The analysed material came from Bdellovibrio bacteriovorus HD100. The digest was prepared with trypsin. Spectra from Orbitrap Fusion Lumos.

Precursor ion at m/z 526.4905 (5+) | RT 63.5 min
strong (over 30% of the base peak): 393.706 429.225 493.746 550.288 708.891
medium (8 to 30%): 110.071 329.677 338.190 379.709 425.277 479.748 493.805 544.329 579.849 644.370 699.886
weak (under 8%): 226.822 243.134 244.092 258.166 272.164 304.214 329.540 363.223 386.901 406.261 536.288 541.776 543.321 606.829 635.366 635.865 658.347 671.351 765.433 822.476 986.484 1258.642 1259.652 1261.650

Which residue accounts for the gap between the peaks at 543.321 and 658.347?
Observed difference: 115.026. Matching residue: aspartate (D). Residue mass: 115.027.

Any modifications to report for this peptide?
Reportable modification: yes; a TMTpro tag on the N-terminus and a TMTpro tag on K16.

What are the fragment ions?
{"493.75": "b(6)^2+", "550.29": "b(7)^2+", "429.23": "b(5)^2+", "393.71": "b(4)^2+", "708.89": "y(9)^2+", "644.37": "y(8)^2+", "579.85": "y(7)^2+", "544.33": "y(6)^2+", "329.68": "b(3)^2+", "493.81": "y(5)^2+", "699.89": "y(9)-H2O^2+", "425.28": "y(4)^2+", "110.07": "imm(H)", "406.26": "b(1)", "329.54": "y(5)^3+", "765.43": "y(10)^2+", "658.35": "b(3)", "304.21": "y(2)^2+", "606.83": "b(8)^2+", "635.87": "y(8)-H2O^2+ 13C", "543.32": "b(2)", "635.37": "y(8)-H2O^2+", "671.35": "b(9)^2+", "541.78": "b(7)-NH3^2+", "272.16": "b(2)^2+", "363.22": "y(6)^3+", "386.90": "y(7)^3+", "244.09": "int(DQ)", "986.48": "b(6)", "243.13": "int(EL)"}

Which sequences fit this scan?
(+304.21)-THDQAELIEEATHLEK(+304.21)R
P(correct): 0.99